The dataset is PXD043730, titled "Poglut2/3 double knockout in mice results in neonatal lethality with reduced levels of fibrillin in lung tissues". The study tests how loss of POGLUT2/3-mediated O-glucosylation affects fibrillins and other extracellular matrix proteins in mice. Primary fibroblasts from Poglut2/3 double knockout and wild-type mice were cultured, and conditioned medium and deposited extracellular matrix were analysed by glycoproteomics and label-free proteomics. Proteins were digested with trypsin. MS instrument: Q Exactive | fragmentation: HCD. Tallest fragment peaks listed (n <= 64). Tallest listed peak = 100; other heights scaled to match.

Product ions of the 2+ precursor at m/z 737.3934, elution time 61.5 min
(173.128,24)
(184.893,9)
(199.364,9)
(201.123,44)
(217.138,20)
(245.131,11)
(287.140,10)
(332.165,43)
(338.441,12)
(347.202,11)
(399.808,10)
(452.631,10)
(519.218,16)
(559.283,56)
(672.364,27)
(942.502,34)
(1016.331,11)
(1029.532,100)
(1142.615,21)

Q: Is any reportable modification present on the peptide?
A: No modifications to list.

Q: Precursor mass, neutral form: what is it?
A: 1472.772 Da = 2 × (m/z − 1.00728).

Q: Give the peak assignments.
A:
1029.532  y10
559.283  y5
201.123  b2
332.165  b3
942.502  y9
672.364  y6
173.128  a2
1142.615  y11
217.138  int. IM-CO
347.202  y3
245.131  int. IM

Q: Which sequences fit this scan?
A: SIMISGNVLPDATR (confidence 99%)

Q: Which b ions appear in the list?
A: b2 and b3.

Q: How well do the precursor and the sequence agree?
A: The calculated m/z comes out at 737.3901, for an error of +4.4 ppm.

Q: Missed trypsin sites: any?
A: Missed cleavages: none.

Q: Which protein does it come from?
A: Galectin-9 (Lgals9, O08573), residues 238 to 251.